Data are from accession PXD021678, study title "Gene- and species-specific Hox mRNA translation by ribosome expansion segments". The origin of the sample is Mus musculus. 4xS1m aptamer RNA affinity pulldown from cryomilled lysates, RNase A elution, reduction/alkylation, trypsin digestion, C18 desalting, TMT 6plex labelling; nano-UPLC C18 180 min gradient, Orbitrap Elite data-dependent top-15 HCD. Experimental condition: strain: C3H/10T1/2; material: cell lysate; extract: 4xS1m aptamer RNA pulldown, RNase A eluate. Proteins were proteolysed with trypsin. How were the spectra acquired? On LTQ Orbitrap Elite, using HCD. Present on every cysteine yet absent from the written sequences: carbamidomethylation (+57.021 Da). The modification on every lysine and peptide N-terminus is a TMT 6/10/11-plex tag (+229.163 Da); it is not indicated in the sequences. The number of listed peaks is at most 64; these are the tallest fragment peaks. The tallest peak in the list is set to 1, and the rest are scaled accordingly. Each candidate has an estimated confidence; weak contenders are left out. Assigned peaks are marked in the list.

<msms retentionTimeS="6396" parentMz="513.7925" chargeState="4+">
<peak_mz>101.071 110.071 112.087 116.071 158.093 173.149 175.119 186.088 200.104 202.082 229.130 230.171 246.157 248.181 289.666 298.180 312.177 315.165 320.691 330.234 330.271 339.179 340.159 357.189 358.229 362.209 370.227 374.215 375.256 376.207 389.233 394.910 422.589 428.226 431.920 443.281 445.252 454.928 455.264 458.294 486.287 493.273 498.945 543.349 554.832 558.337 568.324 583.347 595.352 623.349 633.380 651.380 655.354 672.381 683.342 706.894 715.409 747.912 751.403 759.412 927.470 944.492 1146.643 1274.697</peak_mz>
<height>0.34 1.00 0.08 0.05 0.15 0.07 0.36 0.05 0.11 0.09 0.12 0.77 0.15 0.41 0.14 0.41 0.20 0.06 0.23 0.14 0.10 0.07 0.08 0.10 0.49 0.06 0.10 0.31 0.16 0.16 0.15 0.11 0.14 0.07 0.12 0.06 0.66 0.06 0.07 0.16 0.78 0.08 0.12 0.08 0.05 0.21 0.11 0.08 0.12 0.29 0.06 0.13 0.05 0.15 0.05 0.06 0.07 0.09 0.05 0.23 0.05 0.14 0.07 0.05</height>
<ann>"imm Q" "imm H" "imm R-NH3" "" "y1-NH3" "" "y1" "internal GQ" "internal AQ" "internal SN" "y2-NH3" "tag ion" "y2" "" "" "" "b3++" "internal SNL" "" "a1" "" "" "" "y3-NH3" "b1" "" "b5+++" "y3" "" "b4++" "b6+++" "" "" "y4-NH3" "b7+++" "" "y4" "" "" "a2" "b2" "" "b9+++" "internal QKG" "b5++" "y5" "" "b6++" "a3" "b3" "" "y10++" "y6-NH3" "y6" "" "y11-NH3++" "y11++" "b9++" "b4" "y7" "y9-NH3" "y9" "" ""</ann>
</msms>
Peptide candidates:
1. QQHQKGQSNLAQAR - 0.99
Molecular formula: C80[13C]8H148N28[15N]2O26
Intensity explained: 77%
Backbone bonds with an ion: 13 of 13
Neutral mass: 2051.141 Da